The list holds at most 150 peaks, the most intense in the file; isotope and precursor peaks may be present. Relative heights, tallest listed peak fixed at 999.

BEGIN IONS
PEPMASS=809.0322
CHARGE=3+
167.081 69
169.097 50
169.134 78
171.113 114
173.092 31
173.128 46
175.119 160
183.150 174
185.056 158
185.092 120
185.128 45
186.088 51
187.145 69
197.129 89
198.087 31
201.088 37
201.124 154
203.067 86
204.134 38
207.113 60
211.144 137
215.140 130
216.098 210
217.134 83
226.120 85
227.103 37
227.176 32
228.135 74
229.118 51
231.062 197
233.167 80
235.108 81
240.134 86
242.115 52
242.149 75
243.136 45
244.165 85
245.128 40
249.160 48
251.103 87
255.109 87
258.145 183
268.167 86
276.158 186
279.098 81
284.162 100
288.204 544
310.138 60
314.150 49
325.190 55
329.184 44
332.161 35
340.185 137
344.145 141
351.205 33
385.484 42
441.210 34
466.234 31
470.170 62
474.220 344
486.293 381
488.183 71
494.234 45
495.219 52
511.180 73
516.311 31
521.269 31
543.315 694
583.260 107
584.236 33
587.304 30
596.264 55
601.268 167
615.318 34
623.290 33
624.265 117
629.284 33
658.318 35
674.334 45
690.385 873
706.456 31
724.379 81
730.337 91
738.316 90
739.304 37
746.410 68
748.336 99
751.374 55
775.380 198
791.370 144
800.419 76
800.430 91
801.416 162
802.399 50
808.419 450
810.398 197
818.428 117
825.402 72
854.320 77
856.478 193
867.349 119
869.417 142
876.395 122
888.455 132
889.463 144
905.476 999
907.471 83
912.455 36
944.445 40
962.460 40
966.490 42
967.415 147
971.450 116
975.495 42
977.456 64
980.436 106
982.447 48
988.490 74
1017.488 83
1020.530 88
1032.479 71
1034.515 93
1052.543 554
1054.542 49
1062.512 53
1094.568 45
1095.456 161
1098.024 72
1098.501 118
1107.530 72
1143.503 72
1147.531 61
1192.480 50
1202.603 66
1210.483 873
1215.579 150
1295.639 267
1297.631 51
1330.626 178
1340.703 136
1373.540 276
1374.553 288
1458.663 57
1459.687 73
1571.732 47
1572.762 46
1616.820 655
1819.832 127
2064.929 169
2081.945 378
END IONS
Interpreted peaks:
* 276.158 = y2
* 486.293 = y4
* 543.315 = y5
* 690.385 = y6
* 818.428 = y7
* 905.476 = y8
* 1052.543 = y9
* 1330.626 = y11
* 2081.945 = y17
* 1098.024 = y18²⁺
* 231.062 = b2
* 344.145 = b3
* 854.320 = b7
* 967.415 = b8
* 1095.456 = b9
* 1210.483 = b10
* 1373.540 = b11
* 258.145 = y2-H2O
* 800.430 = y7-H2O
* 801.416 = y7-NH3
* 888.455 = y8-NH3
* 1034.515 = y9-H2O
* 2064.929 = y17-NH3
* 1032.479 = y17-H2O²⁺
* 1192.480 = b10-H2O
* 203.067 = a2
* 183.150 = PI-CO internal
* 198.087 = SQ-H2O internal
* 201.124 = DI-CO internal
* 207.113 = FS-CO internal
* 211.144 = PI internal
* 215.140 = IE-CO internal
* 216.098 = SQ internal
* 229.118 = DI internal
* 235.108 = FS internal
* 242.149 = LQ internal
* 243.136 = IE internal
* 251.103 = DY-CO internal
* 268.167 = GPI internal
* 279.098 = DY internal
* 340.185 = PIE internal
* 494.234 = HLQD internal
* 495.219 = DEHL internal
* 511.180 = EDEH internal
* 889.463 = y8-NH3 iso1
* 1374.553 = b11 iso1
Candidate: DDIEDEHLQDYFSQFGPIEK
Match confidence: 99%
Competing matches: none in contention
Formula: C108H153N25O39; Monoisotopic mass: 2424.0758 Da; Intensity explained: 50%; Backbone bonds with an ion: 13 of 19; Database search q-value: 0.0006; Source protein: Heterogeneous nuclear ribonucleoprotein A0,-like (hnrnpa0l, Q7ZU48); Organism: Danio rerio; Order not fixed by the main ion series: E4-H7, P17-I18, E19-K20

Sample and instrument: The origin of the sample is Danio rerio. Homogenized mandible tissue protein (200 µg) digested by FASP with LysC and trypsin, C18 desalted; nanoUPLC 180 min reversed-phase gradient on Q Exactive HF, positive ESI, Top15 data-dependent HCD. The sample: material: regenerating mandible tissue. Digestion: trypsin. MS/MS acquired on Q Exactive HF. Processing: isotope clusters collapsed and converted to charge 1; other peaks left as measured.